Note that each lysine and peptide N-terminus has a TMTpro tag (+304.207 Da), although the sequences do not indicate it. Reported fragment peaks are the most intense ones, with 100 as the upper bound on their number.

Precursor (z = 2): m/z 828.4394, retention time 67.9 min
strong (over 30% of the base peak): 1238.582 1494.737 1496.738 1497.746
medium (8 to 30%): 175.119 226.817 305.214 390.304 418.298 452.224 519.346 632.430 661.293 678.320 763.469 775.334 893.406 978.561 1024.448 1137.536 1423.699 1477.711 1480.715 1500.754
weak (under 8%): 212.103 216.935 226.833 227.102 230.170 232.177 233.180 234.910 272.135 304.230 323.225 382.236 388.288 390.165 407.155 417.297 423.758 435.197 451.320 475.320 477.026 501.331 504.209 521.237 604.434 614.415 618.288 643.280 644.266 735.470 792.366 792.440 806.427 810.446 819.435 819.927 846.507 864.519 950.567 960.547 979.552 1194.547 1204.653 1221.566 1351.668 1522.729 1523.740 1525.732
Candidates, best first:
* LTLMTNPEYNR, high
Modifications: only the fixed ones
Elemental formula: C66[13C]7H119N17[15N]2O22S
Monoisotopic mass: 1654.8673 Da
Bond coverage: 8 of 10
Protein match: EcxA zinc-binding domain-containing protein (Bd3137, Q6MIL8)
Protein positions: 1626-1636
Observed mass: 1654.864 Da
Residues whose order the peaks leave open: P7-E8, Y9-N10
Annotation:
y10: 1238.582
b1: 418.298
y3: 452.224
y5: 678.320
b2: 519.346
b6: 978.561
b3: 632.430
y5-NH3: 661.293
b4: 763.469
y9: 1137.536
a1: 390.304
whole tag: 305.214
y8: 1024.448
y7: 893.406
y6-NH3: 775.334
y1: 175.119
b5: 864.519
y6: 792.366
prec-H2O++: 819.435
internal-PE: 227.102
prec-NH3++: 819.927
y3-NH3: 435.197
b6-H2O: 960.547
y2-NH3: 272.135
a6: 950.567
b5-H2O: 846.507
internal-NPEY: 504.209
b8: 1204.653
a4: 735.470
y10-NH3: 1221.566
internal-NP: 212.103
internal-PEY: 390.165
b3-H2O: 614.415
b2-H2O: 501.331
a3: 604.434
internal-EYN: 407.155

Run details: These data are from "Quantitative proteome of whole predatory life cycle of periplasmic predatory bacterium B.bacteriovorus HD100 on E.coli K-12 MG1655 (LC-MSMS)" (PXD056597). Sample source (organism): Bdellovibrio bacteriovorus HD100. The sample: strain: HD100 and K-12 MG1655; material: cell pellet; genotype: wild type; medium: Ca/HEPES buffer. Cleavage enzyme: trypsin. Run on Orbitrap Fusion Lumos.